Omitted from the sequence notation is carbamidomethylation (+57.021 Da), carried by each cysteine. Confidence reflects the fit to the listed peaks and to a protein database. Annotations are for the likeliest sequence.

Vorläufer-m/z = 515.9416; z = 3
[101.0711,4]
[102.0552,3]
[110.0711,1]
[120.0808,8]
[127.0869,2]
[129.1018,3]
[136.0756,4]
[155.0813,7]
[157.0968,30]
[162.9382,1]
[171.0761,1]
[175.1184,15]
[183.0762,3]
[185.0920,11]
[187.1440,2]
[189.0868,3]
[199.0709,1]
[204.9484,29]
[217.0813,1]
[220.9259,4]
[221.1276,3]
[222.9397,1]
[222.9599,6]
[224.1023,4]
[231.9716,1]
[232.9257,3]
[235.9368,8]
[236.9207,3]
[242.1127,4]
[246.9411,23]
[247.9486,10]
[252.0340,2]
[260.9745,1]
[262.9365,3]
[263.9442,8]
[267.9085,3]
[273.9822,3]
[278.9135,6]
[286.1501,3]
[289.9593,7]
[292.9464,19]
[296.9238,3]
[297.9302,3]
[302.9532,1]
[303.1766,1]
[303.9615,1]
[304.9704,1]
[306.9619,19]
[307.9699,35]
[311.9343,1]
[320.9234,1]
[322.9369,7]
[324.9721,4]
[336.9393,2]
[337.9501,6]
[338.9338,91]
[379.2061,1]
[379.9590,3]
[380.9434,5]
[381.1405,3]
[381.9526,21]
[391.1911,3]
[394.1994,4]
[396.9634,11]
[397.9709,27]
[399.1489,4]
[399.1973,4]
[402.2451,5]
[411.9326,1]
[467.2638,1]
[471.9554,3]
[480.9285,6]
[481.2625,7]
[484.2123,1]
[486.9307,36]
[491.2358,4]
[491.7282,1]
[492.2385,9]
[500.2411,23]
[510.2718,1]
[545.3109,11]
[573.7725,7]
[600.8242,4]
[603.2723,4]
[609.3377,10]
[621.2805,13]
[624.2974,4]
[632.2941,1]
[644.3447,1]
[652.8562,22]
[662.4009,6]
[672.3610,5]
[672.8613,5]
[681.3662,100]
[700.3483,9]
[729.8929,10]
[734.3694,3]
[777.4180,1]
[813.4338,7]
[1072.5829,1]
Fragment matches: {"175.12": "y1 +R", "303.18": "y2 +Q", "402.25": "y3 +V", "662.40": "y5 +FI", "777.42": "y6 +D", "467.26": "y7^2 +R", "545.31": "y9^2 +GV", "609.34": "y10^2 +Q", "652.86": "y11^2 +S", "681.37": "y12^2 +G", "729.89": "y13^2 +P", "486.93": "y13^3", "185.09": "b2 +SP", "242.11": "b3 +G", "286.15": "y2-NH3", "1072.58": "y9-NH3", "600.82": "y10-NH3^2", "644.34": "y11-NH3^2", "672.36": "y12-H2O^2", "224.10": "b3-H2O", "157.10": "a2", "101.07": "immonium Q", "120.08": "immonium F", "672.86": "y12-H2O^2 isotope"}
Call: SPGSQGVRDFIVQR
Confidence in the match: secure
Alternatives: none close
PTMs: none
Molecular formula: C66H108N22O21
Precursor mass error: -1.9 ppm
Explained intensity: 36%
Protein match: NADH dehydrogenase [ubiquinone] 1 alpha subcomplex subunit 2 (Ndufa2, Q9CQ75)

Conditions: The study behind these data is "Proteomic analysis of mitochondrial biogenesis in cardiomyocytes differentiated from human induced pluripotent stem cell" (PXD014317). The study's record names Homo sapiens and Mus musculus. Sample details: material: heart; time: adult (90 days); extract: mitochondria-enriched protein extract. Proteins were proteolysed with trypsin. Source instrument: Q Exactive.